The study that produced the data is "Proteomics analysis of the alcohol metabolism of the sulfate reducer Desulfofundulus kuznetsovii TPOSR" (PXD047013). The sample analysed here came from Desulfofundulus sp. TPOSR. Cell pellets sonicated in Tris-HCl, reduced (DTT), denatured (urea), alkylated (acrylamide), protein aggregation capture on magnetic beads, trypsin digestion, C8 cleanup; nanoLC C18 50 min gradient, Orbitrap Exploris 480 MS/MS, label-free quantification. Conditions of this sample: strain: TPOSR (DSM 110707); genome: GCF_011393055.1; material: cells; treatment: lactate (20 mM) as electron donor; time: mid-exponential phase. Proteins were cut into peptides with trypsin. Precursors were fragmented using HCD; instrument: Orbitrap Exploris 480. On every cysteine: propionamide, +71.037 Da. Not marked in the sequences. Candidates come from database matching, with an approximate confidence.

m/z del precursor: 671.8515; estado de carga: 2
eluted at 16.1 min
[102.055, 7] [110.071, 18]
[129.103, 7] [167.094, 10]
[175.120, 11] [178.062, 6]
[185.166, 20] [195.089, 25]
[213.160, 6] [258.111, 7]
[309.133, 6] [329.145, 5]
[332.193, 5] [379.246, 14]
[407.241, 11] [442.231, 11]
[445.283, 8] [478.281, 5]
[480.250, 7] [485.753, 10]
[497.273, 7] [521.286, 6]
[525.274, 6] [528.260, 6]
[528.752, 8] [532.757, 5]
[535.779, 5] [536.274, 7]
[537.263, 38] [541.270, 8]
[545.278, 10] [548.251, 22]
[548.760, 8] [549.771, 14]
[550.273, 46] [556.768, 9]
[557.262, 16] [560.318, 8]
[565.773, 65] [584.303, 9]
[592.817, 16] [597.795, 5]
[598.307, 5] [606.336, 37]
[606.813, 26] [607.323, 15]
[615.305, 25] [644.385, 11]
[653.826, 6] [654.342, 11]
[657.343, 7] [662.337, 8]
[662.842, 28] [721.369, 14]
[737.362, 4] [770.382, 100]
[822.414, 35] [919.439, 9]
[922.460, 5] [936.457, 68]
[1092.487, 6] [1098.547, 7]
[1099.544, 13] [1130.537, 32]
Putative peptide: LVGHNTDGAGFVR (99%)
Modifications: none
Calculated mass: 1341.6789 Da
Share of listed intensity explained: 53%
Bond coverage: 9 of 12
Source protein: Shikimate dehydrogenase (NADP(+)) (aroE, A0A1M6GF23)
Residues: 103-115
Measured neutral mass: 1341.688 Da
Residues the ladder does not order: G8-A9, G10-V12
Fragment ions: 110.071 = immonium H | 167.094 = internal GH-CO | 175.120 = y1 | 185.166 = a2 | 195.089 = internal GH | 213.160 = b2 | 309.133 = internal GHN | 379.246 = a4 | 407.241 = b4 | 478.281 = y4 | 521.286 = b5 | 528.260 = y10-H2O++ | 528.752 = y10-NH3++ | 537.263 = y10++ | 556.768 = y11-H2O++ | 557.262 = y11-NH3++ | 565.773 = y11++ | 606.336 = y6 | 615.305 = y12++ | 662.842 = precursor-H2O++ | 721.369 = y7 | 737.362 = b7 | 822.414 = y8 | 919.439 = y9-NH3 | 936.457 = y9 | 1130.537 = y11